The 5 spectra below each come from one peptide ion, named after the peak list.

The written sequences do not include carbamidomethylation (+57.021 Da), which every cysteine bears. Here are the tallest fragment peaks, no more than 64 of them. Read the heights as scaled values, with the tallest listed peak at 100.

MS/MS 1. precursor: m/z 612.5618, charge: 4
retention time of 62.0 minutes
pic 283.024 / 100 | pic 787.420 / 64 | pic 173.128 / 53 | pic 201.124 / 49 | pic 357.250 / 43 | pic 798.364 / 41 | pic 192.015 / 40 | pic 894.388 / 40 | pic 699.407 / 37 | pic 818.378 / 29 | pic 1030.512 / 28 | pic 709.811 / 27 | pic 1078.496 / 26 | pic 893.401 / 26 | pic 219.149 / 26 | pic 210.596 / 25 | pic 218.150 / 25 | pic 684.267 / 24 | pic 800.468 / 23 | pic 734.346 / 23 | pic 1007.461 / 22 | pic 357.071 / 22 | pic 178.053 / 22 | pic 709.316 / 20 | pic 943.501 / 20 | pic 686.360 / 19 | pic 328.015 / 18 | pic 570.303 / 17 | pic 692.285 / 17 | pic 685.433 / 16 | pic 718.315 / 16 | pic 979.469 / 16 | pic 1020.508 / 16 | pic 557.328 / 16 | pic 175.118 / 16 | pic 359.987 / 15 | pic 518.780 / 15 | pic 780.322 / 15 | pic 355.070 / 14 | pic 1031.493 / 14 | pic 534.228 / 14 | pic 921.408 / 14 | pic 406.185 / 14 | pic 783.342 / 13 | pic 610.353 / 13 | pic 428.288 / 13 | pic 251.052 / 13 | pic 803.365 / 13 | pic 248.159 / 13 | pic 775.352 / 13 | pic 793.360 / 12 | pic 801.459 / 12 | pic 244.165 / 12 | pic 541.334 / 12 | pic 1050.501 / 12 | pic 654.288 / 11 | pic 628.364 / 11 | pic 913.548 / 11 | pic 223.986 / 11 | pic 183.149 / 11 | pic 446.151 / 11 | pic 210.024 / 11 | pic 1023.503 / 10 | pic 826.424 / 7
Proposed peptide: KDALLSALSIQNYHLECNETK, high
Elemental formula: C105H171N29O36S
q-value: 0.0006
Species: Homo sapiens
Peak identities:
pic 283.024 / 100 ? | pic 787.420 / 64 ? | pic 173.128 / 53 ? | pic 201.124 / 49 ? | pic 357.250 / 43 ? | pic 798.364 / 41 ? | pic 192.015 / 40 ? | pic 894.388 / 40 ? | pic 699.407 / 37 b7 | pic 818.378 / 29 y13 2+ | pic 1030.512 / 28 ? | pic 709.811 / 27 y11-NH3 2+ | pic 1078.496 / 26 ? | pic 893.401 / 26 y7 | pic 219.149 / 26 ? | pic 210.596 / 25 ? | pic 218.150 / 25 ? | pic 684.267 / 24 ? | pic 800.468 / 23 ? | pic 734.346 / 23 ? | pic 1007.461 / 22 ? | pic 357.071 / 22 ? | pic 178.053 / 22 ? | pic 709.316 / 20 y11-H2O 2+ | pic 943.501 / 20 ? | pic 686.360 / 19 ? | pic 328.015 / 18 ? | pic 570.303 / 17 ? | pic 692.285 / 17 ? | pic 685.433 / 16 ? | pic 718.315 / 16 y11 2+ | pic 979.469 / 16 ? | pic 1020.508 / 16 ? | pic 557.328 / 16 ? | pic 175.118 / 16 ? | pic 359.987 / 15 ? | pic 518.780 / 15 ? | pic 780.322 / 15 y6 | pic 355.070 / 14 ? | pic 1031.493 / 14 ? | pic 534.228 / 14 ? | pic 921.408 / 14 ? | pic 406.185 / 14 ? | pic 783.342 / 13 ? | pic 610.353 / 13 b6-H2O | pic 428.288 / 13 ? | pic 251.052 / 13 ? | pic 803.365 / 13 ? | pic 248.159 / 13 y2 | pic 775.352 / 13 ? | pic 793.360 / 12 ? | pic 801.459 / 12 ? | pic 244.165 / 12 ? | pic 541.334 / 12 b5 | pic 1050.501 / 12 ? | pic 654.288 / 11 y10 2+ | pic 628.364 / 11 b6 | pic 913.548 / 11 ? | pic 223.986 / 11 ? | pic 183.149 / 11 ? | pic 446.151 / 11 ? | pic 210.024 / 11 ? | pic 1023.503 / 10 ? | pic 826.424 / 7 ?

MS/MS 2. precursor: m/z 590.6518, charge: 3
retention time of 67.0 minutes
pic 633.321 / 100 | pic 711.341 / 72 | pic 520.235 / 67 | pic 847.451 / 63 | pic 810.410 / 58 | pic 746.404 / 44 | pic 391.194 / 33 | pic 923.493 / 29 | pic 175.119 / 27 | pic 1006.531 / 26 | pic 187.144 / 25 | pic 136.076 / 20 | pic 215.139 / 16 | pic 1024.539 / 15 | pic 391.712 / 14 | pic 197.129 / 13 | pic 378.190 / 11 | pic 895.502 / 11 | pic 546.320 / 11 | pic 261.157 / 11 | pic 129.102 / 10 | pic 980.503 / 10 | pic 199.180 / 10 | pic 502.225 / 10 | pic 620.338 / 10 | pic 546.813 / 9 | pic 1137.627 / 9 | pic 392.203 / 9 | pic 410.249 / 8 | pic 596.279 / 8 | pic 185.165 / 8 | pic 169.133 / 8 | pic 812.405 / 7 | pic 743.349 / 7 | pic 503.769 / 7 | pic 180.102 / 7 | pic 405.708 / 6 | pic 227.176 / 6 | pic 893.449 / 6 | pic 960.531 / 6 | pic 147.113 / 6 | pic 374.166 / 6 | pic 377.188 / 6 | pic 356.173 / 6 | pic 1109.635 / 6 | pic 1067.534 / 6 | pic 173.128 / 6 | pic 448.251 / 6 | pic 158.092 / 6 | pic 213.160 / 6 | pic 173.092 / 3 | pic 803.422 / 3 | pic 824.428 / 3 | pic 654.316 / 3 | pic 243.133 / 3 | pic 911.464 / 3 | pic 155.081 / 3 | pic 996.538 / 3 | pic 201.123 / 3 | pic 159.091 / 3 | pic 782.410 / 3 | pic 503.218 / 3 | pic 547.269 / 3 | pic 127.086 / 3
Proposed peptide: GPVREGDVLTLLESER, very high
Elemental formula: C75H128N22O27
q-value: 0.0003
Species: Homo sapiens
Peak identities:
pic 633.321 / 100 y5 | pic 711.341 / 72 b7 | pic 520.235 / 67 y4 | pic 847.451 / 63 y7 | pic 810.410 / 58 b8 | pic 746.404 / 44 y6 | pic 391.194 / 33 y3 | pic 923.493 / 29 b9 | pic 175.119 / 27 y1 | pic 1006.531 / 26 b10-H2O | pic 187.144 / 25 internal-LT-CO | pic 136.076 / 20 ? | pic 215.139 / 16 internal-LT | pic 1024.539 / 15 b10 | pic 391.712 / 14 ? | pic 197.129 / 13 internal-PV | pic 378.190 / 11 ? | pic 895.502 / 11 a9 | pic 546.320 / 11 ? | pic 261.157 / 11 ? | pic 129.102 / 10 ? | pic 980.503 / 10 ? | pic 199.180 / 10 internal-LL-CO | pic 502.225 / 10 y4-H2O | pic 620.338 / 10 ? | pic 546.813 / 9 ? | pic 1137.627 / 9 b11 | pic 392.203 / 9 ? | pic 410.249 / 8 b4 | pic 596.279 / 8 ? | pic 185.165 / 8 internal-VL-CO | pic 169.133 / 8 internal-PV-CO | pic 812.405 / 7 ? | pic 743.349 / 7 ? | pic 503.769 / 7 b10-H2O 2+ | pic 180.102 / 7 ? | pic 405.708 / 6 b8 2+ | pic 227.176 / 6 internal-LL | pic 893.449 / 6 ? | pic 960.531 / 6 y8 | pic 147.113 / 6 ? | pic 374.166 / 6 y3-NH3 | pic 377.188 / 6 ? | pic 356.173 / 6 b7 2+ | pic 1109.635 / 6 a11 | pic 1067.534 / 6 ? | pic 173.128 / 6 ? | pic 448.251 / 6 ? | pic 158.092 / 6 y1-NH3 | pic 213.160 / 6 internal-VL | pic 173.092 / 3 ? | pic 803.422 / 3 ? | pic 824.428 / 3 ? | pic 654.316 / 3 internal-PVREGD | pic 243.133 / 3 internal-LE | pic 911.464 / 3 ? | pic 155.081 / 3 b2 | pic 996.538 / 3 ? | pic 201.123 / 3 ? | pic 159.091 / 3 ? | pic 782.410 / 3 a8 | pic 503.218 / 3 ? | pic 547.269 / 3 ? | pic 127.086 / 3 a2

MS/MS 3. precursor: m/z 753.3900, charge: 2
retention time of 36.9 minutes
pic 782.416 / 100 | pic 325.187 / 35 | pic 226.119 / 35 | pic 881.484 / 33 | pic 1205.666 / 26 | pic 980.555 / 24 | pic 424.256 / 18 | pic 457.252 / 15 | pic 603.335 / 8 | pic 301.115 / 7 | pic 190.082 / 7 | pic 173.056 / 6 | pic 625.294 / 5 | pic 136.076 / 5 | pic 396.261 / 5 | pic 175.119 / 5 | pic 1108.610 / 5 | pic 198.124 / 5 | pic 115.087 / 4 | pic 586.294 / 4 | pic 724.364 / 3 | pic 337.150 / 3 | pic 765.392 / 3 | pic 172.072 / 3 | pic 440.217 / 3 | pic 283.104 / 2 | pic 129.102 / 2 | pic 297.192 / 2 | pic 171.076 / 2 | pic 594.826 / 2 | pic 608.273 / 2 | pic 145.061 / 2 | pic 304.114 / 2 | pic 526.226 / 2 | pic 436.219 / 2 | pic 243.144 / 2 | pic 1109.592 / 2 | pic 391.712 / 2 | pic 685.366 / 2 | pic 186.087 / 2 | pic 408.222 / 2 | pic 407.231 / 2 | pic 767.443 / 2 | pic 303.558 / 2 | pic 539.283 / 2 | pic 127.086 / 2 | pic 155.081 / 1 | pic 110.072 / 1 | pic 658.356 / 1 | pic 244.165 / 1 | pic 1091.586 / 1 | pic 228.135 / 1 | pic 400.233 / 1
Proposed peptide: DGQPQVVPVEGPQR, very high
Elemental formula: C64H104N20O22
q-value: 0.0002
Species: Homo sapiens
Peak identities:
pic 782.416 / 100 y7 | pic 325.187 / 35 internal-PQV | pic 226.119 / 35 internal-QP | pic 881.484 / 33 y8 | pic 1205.666 / 26 y11 | pic 980.555 / 24 y9 | pic 424.256 / 18 internal-PQVV | pic 457.252 / 15 y4 | pic 603.335 / 8 y11 2+ | pic 301.115 / 7 b3 | pic 190.082 / 7 ? | pic 173.056 / 6 b2 | pic 625.294 / 5 b6 | pic 136.076 / 5 ? | pic 396.261 / 5 ? | pic 175.119 / 5 y1 | pic 1108.610 / 5 y10 | pic 198.124 / 5 internal-QP-CO | pic 115.087 / 4 ? | pic 586.294 / 4 y5 | pic 724.364 / 3 b7 | pic 337.150 / 3 ? | pic 765.392 / 3 y7-NH3 | pic 172.072 / 3 ? | pic 440.217 / 3 ? | pic 283.104 / 2 b3-H2O | pic 129.102 / 2 ? | pic 297.192 / 2 ? | pic 171.076 / 2 ? | pic 594.826 / 2 y11-NH3 2+ | pic 608.273 / 2 b6-NH3 | pic 145.061 / 2 a2 | pic 304.114 / 2 ? | pic 526.226 / 2 b5 | pic 436.219 / 2 ? | pic 243.144 / 2 ? | pic 1109.592 / 2 ? | pic 391.712 / 2 y7 2+ | pic 685.366 / 2 y6 | pic 186.087 / 2 internal-GQ | pic 408.222 / 2 ? | pic 407.231 / 2 ? | pic 767.443 / 2 ? | pic 303.558 / 2 ? | pic 539.283 / 2 ? | pic 127.086 / 2 internal-GP-CO | pic 155.081 / 1 internal-GP | pic 110.072 / 1 ? | pic 658.356 / 1 y12-H2O 2+ | pic 244.165 / 1 ? | pic 1091.586 / 1 y10-NH3 | pic 228.135 / 1 internal-QV | pic 400.233 / 1 y3

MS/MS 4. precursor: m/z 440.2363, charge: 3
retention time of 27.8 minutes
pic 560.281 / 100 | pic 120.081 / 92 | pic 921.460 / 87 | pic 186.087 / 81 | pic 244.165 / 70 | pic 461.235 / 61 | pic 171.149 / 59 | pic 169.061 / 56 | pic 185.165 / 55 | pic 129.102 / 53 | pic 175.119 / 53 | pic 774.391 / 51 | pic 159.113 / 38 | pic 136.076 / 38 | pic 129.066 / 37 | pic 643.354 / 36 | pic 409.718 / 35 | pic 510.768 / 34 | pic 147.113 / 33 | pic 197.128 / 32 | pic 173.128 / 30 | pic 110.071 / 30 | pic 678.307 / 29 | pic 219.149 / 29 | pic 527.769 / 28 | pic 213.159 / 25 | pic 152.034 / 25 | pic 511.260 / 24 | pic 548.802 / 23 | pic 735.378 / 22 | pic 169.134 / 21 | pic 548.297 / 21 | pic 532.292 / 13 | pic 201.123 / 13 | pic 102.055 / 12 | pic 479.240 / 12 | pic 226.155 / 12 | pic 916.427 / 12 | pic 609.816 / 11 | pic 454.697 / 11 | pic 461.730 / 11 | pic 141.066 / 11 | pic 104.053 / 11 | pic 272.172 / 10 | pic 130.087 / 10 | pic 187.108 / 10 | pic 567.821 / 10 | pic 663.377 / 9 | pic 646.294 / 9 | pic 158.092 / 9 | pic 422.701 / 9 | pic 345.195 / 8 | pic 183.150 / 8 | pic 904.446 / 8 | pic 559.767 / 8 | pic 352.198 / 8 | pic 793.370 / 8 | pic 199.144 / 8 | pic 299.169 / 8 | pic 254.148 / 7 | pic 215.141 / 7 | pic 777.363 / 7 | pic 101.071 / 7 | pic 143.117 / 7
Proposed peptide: GQIVFMNREPK, very high
Elemental formula: C58H95N17O16S
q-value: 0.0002
Peak identities:
pic 560.281 / 100 ? | pic 120.081 / 92 immonium F | pic 921.460 / 87 y7 | pic 186.087 / 81 b2 | pic 244.165 / 70 y2 | pic 461.235 / 61 y7 2+ | pic 171.149 / 59 ? | pic 169.061 / 56 b2-NH3 | pic 185.165 / 55 ? | pic 129.102 / 53 y1-H2O | pic 175.119 / 53 ? | pic 774.391 / 51 y6 | pic 159.113 / 38 ? | pic 136.076 / 38 ? | pic 129.066 / 37 ? | pic 643.354 / 36 y5 | pic 409.718 / 35 ? | pic 510.768 / 34 y8 2+ | pic 147.113 / 33 y1 | pic 197.128 / 32 ? | pic 173.128 / 30 ? | pic 110.071 / 30 ? | pic 678.307 / 29 ? | pic 219.149 / 29 ? | pic 527.769 / 28 ? | pic 213.159 / 25 ? | pic 152.034 / 25 ? | pic 511.260 / 24 ? | pic 548.802 / 23 ? | pic 735.378 / 22 ? | pic 169.134 / 21 ? | pic 548.297 / 21 ? | pic 532.292 / 13 ? | pic 201.123 / 13 ? | pic 102.055 / 12 immonium E | pic 479.240 / 12 ? | pic 226.155 / 12 y2-H2O | pic 916.427 / 12 ? | pic 609.816 / 11 ? | pic 454.697 / 11 ? | pic 461.730 / 11 ? | pic 141.066 / 11 ? | pic 104.053 / 11 immonium M | pic 272.172 / 10 ? | pic 130.087 / 10 y1-NH3 | pic 187.108 / 10 y3 2+ | pic 567.821 / 10 ? | pic 663.377 / 9 ? | pic 646.294 / 9 ? | pic 158.092 / 9 a2 | pic 422.701 / 9 ? | pic 345.195 / 8 ? | pic 183.150 / 8 ? | pic 904.446 / 8 ? | pic 559.767 / 8 ? | pic 352.198 / 8 ? | pic 793.370 / 8 ? | pic 199.144 / 8 ? | pic 299.169 / 8 b3 | pic 254.148 / 7 ? | pic 215.141 / 7 ? | pic 777.363 / 7 ? | pic 101.071 / 7 immonium Q | pic 143.117 / 7 ?

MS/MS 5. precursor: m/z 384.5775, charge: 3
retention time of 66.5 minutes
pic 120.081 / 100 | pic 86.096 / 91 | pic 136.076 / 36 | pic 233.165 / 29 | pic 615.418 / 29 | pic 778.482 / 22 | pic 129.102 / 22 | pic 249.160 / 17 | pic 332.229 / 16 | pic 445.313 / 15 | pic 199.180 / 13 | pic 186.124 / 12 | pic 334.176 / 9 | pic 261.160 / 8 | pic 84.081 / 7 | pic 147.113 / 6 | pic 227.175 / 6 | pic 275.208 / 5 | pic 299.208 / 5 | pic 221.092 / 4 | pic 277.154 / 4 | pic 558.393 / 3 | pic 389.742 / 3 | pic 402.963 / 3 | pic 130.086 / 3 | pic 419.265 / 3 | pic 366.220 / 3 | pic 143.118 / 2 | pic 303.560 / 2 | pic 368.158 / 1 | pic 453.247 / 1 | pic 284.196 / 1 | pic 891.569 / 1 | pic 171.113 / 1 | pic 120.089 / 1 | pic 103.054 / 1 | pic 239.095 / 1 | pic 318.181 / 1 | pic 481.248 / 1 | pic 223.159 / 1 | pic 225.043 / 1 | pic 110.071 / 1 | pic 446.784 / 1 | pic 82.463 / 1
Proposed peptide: FLLYGLLGKK, very high
Elemental formula: C58H94N12O12
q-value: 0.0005
Species: Homo sapiens
Peak identities:
pic 120.081 / 100 immonium F | pic 86.096 / 91 immonium L/I | pic 136.076 / 36 immonium Y | pic 233.165 / 29 a2 | pic 615.418 / 29 y6 | pic 778.482 / 22 y7 | pic 129.102 / 22 y1-H2O | pic 249.160 / 17 internal-LY-CO | pic 332.229 / 16 y3 | pic 445.313 / 15 y4 | pic 199.180 / 13 internal-LL-CO | pic 186.124 / 12 internal-GK | pic 334.176 / 9 internal-LYG | pic 261.160 / 8 b2 | pic 84.081 / 7 immonium K-NH3 | pic 147.113 / 6 y1 | pic 227.175 / 6 internal-LL | pic 275.208 / 5 y2 | pic 299.208 / 5 internal-LGK | pic 221.092 / 4 internal-YG | pic 277.154 / 4 internal-LY | pic 558.393 / 3 y5 | pic 389.742 / 3 y7 2+ | pic 402.963 / 3 ? | pic 130.086 / 3 y1-NH3 | pic 419.265 / 3 ? | pic 366.220 / 3 ? | pic 143.118 / 2 internal-GL-CO | pic 303.560 / 2 ? | pic 368.158 / 1 ? | pic 453.247 / 1 ? | pic 284.196 / 1 internal-GLL | pic 891.569 / 1 y8 | pic 171.113 / 1 internal-GL | pic 120.089 / 1 ? | pic 103.054 / 1 ? | pic 239.095 / 1 ? | pic 318.181 / 1 ? | pic 481.248 / 1 ? | pic 223.159 / 1 y4 2+ | pic 225.043 / 1 ? | pic 110.071 / 1 ? | pic 446.784 / 1 ? | pic 82.463 / 1 ?

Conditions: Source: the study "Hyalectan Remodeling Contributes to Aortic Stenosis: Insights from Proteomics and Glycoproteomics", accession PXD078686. The material is from Homo sapiens. Human aortic valve leaflets from heart transplant donors (controls) and from patients with calcific aortic valve disease, the latter split into noncalcified and calcified regions, were profiled by extracellular matrix proteomics to study hyalectan remodelling. This dataset holds the guanidine hydrochloride (core matrisome) extracts. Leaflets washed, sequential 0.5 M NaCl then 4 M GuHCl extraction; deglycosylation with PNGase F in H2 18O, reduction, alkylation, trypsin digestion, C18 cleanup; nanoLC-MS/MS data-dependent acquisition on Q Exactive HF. Proteins were digested with trypsin. Acquired on Q Exactive HF with HCD.